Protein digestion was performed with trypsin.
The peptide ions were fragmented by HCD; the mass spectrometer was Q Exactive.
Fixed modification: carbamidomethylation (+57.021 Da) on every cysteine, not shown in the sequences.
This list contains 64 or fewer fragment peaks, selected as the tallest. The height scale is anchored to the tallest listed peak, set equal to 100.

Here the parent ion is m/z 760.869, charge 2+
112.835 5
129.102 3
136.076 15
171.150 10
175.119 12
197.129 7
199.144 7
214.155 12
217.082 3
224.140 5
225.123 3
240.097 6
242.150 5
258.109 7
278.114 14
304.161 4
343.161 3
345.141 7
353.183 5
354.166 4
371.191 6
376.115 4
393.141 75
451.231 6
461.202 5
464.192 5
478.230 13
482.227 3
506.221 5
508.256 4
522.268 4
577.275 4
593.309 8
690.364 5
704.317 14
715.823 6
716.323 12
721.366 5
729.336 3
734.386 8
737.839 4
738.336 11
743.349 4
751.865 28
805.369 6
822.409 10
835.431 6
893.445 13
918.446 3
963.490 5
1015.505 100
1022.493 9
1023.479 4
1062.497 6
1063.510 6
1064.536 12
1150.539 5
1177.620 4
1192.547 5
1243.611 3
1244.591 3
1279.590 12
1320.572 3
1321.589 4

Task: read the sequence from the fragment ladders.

The precursor m/z of 760.869 at charge 2+ translates to a neutral mass of 1519.723 Da.

y series, C-terminal residue first, counted from water plus a proton (19.018):
y1 175.119: +156.101 = R
y2 304.161: +129.042 = E
y3 451.231: +147.070 = F
y4 522.268: +71.037 = A
y5 593.309: +71.041 = A
y6 721.366: +128.057 = Q
y7 822.409: +101.043 = T
y8 893.445: +71.036 = A
y9 1022.493: +129.048 = E
y10 1150.539: +128.046 = Q
y11 1279.590: +129.051 = E
Gap between the last y ion and the whole peptide (MH+): 241.14 = a gap that fits L/I + Q (order open)

The b series is read from the N-terminus and starts from a proton (1.007):
b2 242.150: +241.143 = a gap that fits L/I + Q (order open)
b3 371.191: +129.041 = E

Sequence with mass gaps: <gap 241.143>EQEATQAAFER.

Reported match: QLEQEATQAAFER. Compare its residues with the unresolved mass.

The gap of 241.143 is QL, calculated 241.143.
Its calculated mass is 1519.727 Da, and the precursor gives 1519.723.

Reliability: 99%
Ion assignments:
- 175.119: y1
- 214.155: a2
- 224.140: b2-H2O
- 225.123: b2-NH3
- 242.150: b2
- 304.161: y2
- 353.183: b3-H2O
- 354.166: b3-NH3
- 371.191: b3
- 451.231: y3
- 482.227: b4-NH3
- 522.268: y4
- 593.309: y5
- 721.366: y6
- 751.865: parent-H2O++
- 805.369: y7-NH3
- 822.409: y7
- 893.445: y8
- 1022.493: y9
- 1150.539: y10
- 1279.590: y11